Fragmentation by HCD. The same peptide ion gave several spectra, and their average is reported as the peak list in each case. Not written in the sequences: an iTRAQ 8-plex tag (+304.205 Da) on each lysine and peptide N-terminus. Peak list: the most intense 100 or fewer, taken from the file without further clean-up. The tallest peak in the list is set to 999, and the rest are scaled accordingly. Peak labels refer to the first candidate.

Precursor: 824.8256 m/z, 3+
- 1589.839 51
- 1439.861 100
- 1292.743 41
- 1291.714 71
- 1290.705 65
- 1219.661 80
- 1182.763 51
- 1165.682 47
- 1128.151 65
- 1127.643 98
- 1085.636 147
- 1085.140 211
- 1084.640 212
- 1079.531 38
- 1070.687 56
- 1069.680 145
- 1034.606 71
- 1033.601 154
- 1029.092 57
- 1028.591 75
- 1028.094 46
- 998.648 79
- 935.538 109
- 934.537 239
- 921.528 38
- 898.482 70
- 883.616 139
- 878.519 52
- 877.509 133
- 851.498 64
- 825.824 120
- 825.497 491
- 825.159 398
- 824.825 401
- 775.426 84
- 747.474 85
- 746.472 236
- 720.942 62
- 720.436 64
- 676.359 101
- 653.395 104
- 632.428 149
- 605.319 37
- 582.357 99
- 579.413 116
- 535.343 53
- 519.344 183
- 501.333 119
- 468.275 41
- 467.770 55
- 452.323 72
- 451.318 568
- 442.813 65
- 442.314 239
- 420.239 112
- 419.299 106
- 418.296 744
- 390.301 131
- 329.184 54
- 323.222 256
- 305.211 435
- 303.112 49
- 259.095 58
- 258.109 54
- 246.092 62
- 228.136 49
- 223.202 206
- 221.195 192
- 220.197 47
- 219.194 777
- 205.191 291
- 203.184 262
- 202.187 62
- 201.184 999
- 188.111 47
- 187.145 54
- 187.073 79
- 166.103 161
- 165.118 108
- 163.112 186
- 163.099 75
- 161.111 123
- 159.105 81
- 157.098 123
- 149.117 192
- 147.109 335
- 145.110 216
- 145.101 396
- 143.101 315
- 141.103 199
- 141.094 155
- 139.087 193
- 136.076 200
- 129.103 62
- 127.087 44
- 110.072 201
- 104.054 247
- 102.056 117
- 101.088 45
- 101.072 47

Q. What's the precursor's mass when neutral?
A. Result 2471.455 Da; calc: (m/z − 1.00728) × 3.

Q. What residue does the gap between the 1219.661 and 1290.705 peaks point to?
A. gap=71.044; residue=alanine (A); residue mass=71.037

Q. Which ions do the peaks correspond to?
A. 102.056 imm(E) | 104.054 imm(M) | 258.109 int GEA | 303.112 int NMG | 305.211 cleaved tag | 329.184 int TLN | 390.301 a1 | 418.296 b1 | 419.299 b1 13C | 442.314 y2(2+) | 442.813 y2(2+) 13C | 451.318 y1 | 452.323 y1 13C | 501.333 b2-H2O | 519.344 b2 | 535.343 y4(2+) | 632.428 b3 | 720.436 y8(2+) | 720.942 y8(2+) 13C | 746.472 b4 | 747.474 b4 13C | 824.825 precursor(3+) | 825.159 precursor(3+) 13C | 825.497 precursor(3+) 13C2 | 825.824 precursor(3+) 13C3 | 877.509 b5 | 878.519 b5 13C | 883.616 y2 | 934.537 b6 | 935.538 b6 13C | 998.648 y3 | 1028.094 y14(2+) | 1028.591 y14(2+) 13C | 1029.092 y14(2+) 13C2 | 1033.601 b7 | 1034.606 b7 13C | 1069.680 y4 | 1070.687 y4 13C | 1182.763 y5 | 1219.661 b9 | 1290.705 b10 | 1291.714 b10 13C | 1439.861 y8 | 1589.839 b13

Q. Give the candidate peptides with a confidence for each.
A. ITLNMGVGEAIADKK
Posterior probability: 0.99

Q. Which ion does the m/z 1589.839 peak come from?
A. Ion: b13. m/z: 1589.839. Corresponds to the first 13 residues (ITLNMGVGEAIAD), charge 1+.

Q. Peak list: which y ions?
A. y1, y2, y3, y4, y5, y8 and y14.